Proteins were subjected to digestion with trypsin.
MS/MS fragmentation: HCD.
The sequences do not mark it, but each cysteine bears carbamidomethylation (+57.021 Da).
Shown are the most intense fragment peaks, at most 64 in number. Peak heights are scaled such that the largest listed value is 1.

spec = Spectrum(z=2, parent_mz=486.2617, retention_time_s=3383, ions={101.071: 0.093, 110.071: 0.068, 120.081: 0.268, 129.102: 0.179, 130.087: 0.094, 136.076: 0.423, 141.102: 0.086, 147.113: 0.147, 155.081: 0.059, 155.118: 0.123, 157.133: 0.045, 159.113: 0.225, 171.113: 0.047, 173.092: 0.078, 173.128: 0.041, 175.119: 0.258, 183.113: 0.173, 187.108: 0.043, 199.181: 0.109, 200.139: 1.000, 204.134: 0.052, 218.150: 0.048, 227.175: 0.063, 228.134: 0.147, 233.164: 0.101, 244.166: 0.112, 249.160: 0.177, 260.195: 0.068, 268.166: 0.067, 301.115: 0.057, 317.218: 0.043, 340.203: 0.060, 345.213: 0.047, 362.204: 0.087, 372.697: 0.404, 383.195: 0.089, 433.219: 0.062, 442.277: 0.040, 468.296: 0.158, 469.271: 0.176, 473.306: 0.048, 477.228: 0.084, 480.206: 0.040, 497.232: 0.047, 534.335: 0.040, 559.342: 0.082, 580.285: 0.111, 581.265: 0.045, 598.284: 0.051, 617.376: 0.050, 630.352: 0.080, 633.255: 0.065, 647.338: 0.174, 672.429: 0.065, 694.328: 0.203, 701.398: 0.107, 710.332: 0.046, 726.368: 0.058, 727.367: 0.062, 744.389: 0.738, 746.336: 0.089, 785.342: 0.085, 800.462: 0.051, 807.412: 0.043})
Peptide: NIPGLDNTK
Match probability: 99%
Mods: none | Precursor mass error: +0.5 ppm | Intensity explained: 42%
Assigned peaks: y1-H2O at 129.102 | y1-NH3 at 130.087 | y1 at 147.113 | a2 at 200.139 | b2 at 228.134 | IPG internal at 268.166 | y3 at 362.204 | y7^2 at 372.697 | PGLD internal at 383.195 | y4 at 477.228 | PGLDN internal at 497.232 | PGLDNT internal at 598.284 | y6 at 647.338 | y7-NH3 at 727.367 | y7 at 744.389